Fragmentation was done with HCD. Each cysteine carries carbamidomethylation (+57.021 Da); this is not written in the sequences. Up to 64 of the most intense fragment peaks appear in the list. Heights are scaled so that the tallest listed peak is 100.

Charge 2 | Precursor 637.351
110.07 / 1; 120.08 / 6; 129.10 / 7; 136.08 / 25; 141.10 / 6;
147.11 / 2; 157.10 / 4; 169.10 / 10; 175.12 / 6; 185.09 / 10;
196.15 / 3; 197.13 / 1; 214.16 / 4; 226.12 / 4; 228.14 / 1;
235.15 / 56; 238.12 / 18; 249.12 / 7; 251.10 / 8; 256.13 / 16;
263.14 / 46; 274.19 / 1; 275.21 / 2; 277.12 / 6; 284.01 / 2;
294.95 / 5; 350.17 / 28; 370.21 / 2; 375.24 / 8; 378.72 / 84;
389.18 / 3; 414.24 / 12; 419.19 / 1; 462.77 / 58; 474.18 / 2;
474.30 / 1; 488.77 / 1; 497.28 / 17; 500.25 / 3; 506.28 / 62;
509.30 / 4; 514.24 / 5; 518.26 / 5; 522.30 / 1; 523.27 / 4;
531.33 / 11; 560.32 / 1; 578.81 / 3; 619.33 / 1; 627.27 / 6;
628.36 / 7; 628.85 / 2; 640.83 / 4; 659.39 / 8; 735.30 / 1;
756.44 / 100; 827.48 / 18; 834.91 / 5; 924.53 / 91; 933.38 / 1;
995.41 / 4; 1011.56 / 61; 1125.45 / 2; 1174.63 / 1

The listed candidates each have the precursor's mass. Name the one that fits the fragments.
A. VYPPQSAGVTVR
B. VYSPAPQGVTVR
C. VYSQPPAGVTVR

The answer is VYSPAPQGVTVR, option B. Matches (b and y ions) = 9 for A, 18 for B and 12 for C.

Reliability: near certain
Assigned peaks: y7 at 756.44, y9 at 924.53, y7++ at 378.72, y10++ at 506.28, y10 at 1011.56, y9++ at 462.77, a2 at 235.15, b2 at 263.14, b3 at 350.17, imm Y at 136.08, y8 at 827.48, int SPA-H2O at 238.12, y10-H2O++ at 497.28, int SPA at 256.13, y8++ at 414.24, y5 at 531.33, int PA at 169.10, int SP at 185.09, y3 at 375.24, int YS at 251.10, y6 at 659.39, int GV-CO at 129.10, int PA-CO at 141.10, y1 at 175.12, b5 at 518.26, int GV at 157.10, int PQ at 226.12, y11-H2O++ at 578.81, b5-H2O at 500.25, y7-NH3++ at 370.21, y4 at 474.30, y2 at 274.19, int YSPA at 419.19, y11 at 1174.63